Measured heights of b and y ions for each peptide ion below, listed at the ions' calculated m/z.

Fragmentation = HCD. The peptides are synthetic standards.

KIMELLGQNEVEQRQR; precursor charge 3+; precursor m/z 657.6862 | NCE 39
175.119 62 y1
242.186 11 b2
294.172 8 y4^2
303.178 19 y2
373.227 4 b3
408.228 11 y6^2
459.279 7 y3
472.749 3 y7^2
502.269 2 b4
529.771 5 y8^2
587.337 20 y4
593.800 5 y9^2
622.311 37 y10^2
678.853 39 y11^2
716.380 5 y5
735.395 43 y12^2
799.916 29 y13^2
815.448 4 y6
865.436 100 y14^2
921.978 25 y15^2
1058.534 4 y8
1243.614 5 y10

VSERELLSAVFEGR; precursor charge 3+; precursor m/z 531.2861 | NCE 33
175.119 5 y1
187.108 3 b2
232.140 25 y2
236.629 1 b4^2
254.629 7 y4^2
301.151 2 b5^2
304.164 5 y5^2
316.150 1 b3
339.682 1 y6^2
357.693 3 b6^2
361.183 26 y3
383.198 1 y7^2
414.235 1 b7^2
439.740 1 y8^2
457.751 4 b8^2
472.251 2 b4
493.269 2 b9^2
508.251 100 y4
542.803 1 b10^2
601.294 8 b5
607.320 43 y5
638.854 2 y11^2
678.357 21 y6
703.375 7 y12^2
714.378 29 b6
746.891 22 y13^2
765.389 36 y7
827.462 15 b7
878.473 3 y8
914.494 8 b8
985.531 21 b9
991.557 1 y9
1084.600 3 b10
1120.600 1 y10

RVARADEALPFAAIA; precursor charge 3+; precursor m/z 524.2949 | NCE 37
203.139 9 y2
335.193 8 b6^2
399.714 4 b7^2
435.233 4 b8^2
491.775 33 b9^2
492.282 17 y5
540.301 9 b10^2
613.836 61 b11^2
649.354 100 b12^2
669.379 2 b6
684.873 53 b13^2
773.456 2 y8

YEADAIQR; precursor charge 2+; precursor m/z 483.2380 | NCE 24
175.119 2 y1
293.113 40 b2
301.666 1 y5^2
303.178 4 y2
337.185 1 y6^2
364.150 5 b3
401.706 1 y7^2
416.262 6 y3
479.177 2 b4
487.299 14 y4
550.214 1 b5
602.326 18 y5
663.298 1 b6
673.363 100 y6
802.405 20 y7